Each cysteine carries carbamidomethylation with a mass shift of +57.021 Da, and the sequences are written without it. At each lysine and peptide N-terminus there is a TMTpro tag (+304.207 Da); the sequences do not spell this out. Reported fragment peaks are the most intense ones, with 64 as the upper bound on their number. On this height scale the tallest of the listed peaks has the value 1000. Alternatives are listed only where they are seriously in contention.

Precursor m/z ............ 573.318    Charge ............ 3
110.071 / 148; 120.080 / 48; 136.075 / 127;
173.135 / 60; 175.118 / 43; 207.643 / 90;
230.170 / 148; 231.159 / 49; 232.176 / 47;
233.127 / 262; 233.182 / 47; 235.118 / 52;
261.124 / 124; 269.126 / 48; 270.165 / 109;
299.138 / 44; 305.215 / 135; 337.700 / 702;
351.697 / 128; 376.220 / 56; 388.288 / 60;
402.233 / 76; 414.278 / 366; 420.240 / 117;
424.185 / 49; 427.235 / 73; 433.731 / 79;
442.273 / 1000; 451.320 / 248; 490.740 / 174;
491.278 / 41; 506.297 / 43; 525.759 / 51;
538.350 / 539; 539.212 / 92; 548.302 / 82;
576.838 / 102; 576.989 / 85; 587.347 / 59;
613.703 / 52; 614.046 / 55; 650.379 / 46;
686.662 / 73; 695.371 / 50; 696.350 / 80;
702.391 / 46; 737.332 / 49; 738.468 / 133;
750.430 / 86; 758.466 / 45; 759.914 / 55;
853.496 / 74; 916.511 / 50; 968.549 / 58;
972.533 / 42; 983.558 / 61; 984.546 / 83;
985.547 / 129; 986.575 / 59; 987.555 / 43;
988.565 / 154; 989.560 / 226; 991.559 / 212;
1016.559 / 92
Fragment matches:
mz,ion
110.071,imm. H
136.075,imm. Y
233.127,PY-CO internal
261.124,PY internal
270.165,b2++
305.215,tag ion
351.697,b3++
414.278,a1
424.185,PYY internal
442.273,b1
451.320,y1
490.740,b5++
538.350,y2
539.212,PYYN(+0.98) internal
702.391,b3
738.468,y4
853.496,y5
1016.559,y6
Sequence: HPYYN(+0.98)SISK, almost certain
PTMs: deamidation on N5
Calculated mass: 1716.9332 Da
Backbone bonds with an ion: 7 of 8
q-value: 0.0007
Residues whose order the peaks leave open: S6-I7

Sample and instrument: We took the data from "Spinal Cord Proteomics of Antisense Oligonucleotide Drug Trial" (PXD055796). Sample species: Homo sapiens. Post-mortem spinal cord tissue from C9orf72 ALS patients treated with the antisense oligonucleotide BIIB078, untreated C9orf72 ALS cases and controls was profiled by global proteomics to assess target engagement and proteome changes. Samples were TMT-multiplexed in two batches, each fractionated offline by high-pH reversed-phase chromatography. Sample conditions: run type: fraction series; material: spinal cord tissue; extract: high-pH reversed-phase peptide fraction; fraction: 87. Digestion of the proteins employed trypsin. These are HCD spectra acquired on Orbitrap Astral.